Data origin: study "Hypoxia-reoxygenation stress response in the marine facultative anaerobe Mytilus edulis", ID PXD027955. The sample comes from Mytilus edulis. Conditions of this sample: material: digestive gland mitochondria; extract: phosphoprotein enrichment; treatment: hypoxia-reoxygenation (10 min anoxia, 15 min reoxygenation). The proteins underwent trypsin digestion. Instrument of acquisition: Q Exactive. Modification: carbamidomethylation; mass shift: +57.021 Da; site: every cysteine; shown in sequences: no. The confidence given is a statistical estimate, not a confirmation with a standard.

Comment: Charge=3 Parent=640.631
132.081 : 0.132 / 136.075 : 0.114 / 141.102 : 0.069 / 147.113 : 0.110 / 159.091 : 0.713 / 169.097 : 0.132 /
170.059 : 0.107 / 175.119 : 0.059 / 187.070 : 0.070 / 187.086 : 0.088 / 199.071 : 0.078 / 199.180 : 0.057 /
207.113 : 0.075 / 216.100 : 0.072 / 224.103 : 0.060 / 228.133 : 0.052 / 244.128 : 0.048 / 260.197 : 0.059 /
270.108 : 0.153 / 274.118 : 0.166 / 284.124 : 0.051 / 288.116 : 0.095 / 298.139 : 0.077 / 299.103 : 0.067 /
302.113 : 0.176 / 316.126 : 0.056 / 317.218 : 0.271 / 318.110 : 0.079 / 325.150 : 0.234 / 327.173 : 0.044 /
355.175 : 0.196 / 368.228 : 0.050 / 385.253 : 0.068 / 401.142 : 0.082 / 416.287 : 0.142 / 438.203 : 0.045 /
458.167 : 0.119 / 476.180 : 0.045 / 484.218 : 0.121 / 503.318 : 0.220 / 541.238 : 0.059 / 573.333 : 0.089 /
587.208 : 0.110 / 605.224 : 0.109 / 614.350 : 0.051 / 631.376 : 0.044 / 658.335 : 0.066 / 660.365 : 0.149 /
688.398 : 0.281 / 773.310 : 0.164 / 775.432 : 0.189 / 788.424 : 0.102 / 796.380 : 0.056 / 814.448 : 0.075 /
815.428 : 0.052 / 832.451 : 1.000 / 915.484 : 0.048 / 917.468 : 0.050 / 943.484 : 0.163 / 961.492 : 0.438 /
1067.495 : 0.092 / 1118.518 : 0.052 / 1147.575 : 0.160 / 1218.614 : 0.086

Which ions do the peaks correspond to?
int PA-CO = 141.102 | y1 = 147.113 | Imm-W = 159.091 | int PA = 169.097 | int GE = 187.070 | b2-H2O = 199.071 | int SVG = 244.128 | y2 = 260.197 | b3-H2O = 270.108 | int GEP = 284.124 | b3 = 288.116 | int EPA = 298.139 | int WE = 316.126 | y3 = 317.218 | int MGE = 318.110 | int PAW = 355.175 | y4 = 416.287 | b5-H2O = 458.167 | b5 = 476.180 | int EPAW = 484.218 | y5 = 503.318 | int PAWEG = 541.238 | b6-H2O = 587.208 | b6 = 605.224 | y6-NH3 = 614.350 | y6 = 631.376 | y13^2 = 658.335 | y7 = 688.398 | b8 = 773.310 | y8 = 775.432 | y9-H2O = 814.448 | y9-NH3 = 815.428 | y9 = 832.451 | y10-H2O = 943.484 | y10 = 961.492 | y11 = 1147.575 | y12 = 1218.614

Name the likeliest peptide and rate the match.
#1 ESAMGEPAWEGSGQSVGLK | almost certain

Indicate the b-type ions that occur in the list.
b3, b5, b6 and b8.

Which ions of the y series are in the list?
y1, y2, y3, y4, y5, y6, y7, y8, y9, y10, y11, y12 and y13.

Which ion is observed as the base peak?
That peak, m/z 832.451, is y9: the last 9 residues (GSGQSVGLK), charge 1+.

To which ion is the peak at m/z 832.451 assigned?
For m/z 832.451, the assignment is y9: the last 9 residues (GSGQSVGLK), charge 1+.